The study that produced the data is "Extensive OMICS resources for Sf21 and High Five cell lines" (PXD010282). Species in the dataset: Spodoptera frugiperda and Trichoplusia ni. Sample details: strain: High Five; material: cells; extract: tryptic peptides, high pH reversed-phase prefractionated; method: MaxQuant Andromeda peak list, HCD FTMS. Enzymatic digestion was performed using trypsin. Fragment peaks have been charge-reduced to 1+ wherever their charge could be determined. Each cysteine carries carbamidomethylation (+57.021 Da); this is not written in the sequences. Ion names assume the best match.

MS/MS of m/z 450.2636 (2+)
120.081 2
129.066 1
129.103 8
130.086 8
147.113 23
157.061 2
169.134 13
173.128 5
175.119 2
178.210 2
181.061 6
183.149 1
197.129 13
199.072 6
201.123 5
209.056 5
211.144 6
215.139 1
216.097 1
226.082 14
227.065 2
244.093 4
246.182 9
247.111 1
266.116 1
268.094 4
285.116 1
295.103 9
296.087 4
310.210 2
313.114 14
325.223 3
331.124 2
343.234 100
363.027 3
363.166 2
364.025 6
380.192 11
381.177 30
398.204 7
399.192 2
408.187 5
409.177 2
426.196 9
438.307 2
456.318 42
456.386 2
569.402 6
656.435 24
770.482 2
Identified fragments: 147.113 [y1], 246.182 [y2], 343.234 [y3], 456.318 [y4], 569.402 [y5], 656.435 [y6], 770.482 [y7], 244.093 [b2], 331.124 [b3], 129.103 [y1-18], 130.086 [y1-17], 325.223 [y3-18], 438.307 [y4-18], 226.082 [b2-18], 227.065 [b2-17], 313.114 [b3-18], 426.196 [b4-18], 216.097 [a2], 169.134 [internal PV-28], 173.128 [internal SL-28], 183.149 [internal LP-28], 197.129 [internal PV], 201.123 [internal SL], 211.144 [internal LP], 310.210 [internal LPV]
Assignment: ENSLLPVK
Match confidence: 0.99
Molecular formula: C40H70N10O13 | Theoretical neutral mass: 898.5124 Da | Precursor error: +0.3 ppm | Bond coverage: 7 of 7 | From protein: receptor protein-tyrosine kinase (LOC113508407, A0A7E5X470) | Residues: 1086-1093 | Taxon: Trichoplusia ni | Observed mass: 898.513 Da